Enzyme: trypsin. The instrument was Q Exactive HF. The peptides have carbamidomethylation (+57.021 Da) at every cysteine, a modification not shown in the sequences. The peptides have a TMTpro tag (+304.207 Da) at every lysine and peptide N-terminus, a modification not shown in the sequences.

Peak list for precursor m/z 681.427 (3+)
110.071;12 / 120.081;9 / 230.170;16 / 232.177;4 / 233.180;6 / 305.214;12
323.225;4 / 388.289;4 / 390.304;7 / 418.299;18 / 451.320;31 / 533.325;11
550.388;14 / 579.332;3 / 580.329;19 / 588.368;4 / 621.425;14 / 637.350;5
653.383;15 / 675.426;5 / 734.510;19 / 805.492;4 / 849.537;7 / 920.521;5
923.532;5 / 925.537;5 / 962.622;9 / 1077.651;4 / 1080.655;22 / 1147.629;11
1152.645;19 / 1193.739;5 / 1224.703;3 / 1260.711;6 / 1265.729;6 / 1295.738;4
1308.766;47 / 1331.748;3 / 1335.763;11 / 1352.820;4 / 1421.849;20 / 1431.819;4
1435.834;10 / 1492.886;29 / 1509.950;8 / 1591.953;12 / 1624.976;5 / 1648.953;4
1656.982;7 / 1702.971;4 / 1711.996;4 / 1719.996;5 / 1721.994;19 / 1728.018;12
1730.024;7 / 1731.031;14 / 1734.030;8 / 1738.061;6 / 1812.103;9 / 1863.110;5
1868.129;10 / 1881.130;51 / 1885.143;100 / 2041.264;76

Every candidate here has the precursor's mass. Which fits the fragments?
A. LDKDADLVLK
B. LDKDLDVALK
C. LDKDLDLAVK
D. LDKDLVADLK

C fits best.

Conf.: 99%
Annotated peaks: b6 at 1308.766 | y1 at 451.320 | b8 at 1492.886 | b4 at 1080.655 | b7 at 1421.849 | y4 at 734.510 | b1 at 418.299 | y3 at 621.425 | y2 at 550.388 | b9 at 1591.953 | cleaved tag at 305.214 | b2 at 533.325 | y6 at 962.622 | y8 at 1509.950 | y5 at 849.537 | a1 at 390.304 | b5 at 1193.739 | y9 at 1624.976 | p-18^3 at 675.426 | y7 at 1077.651 | b5-18^2 at 588.368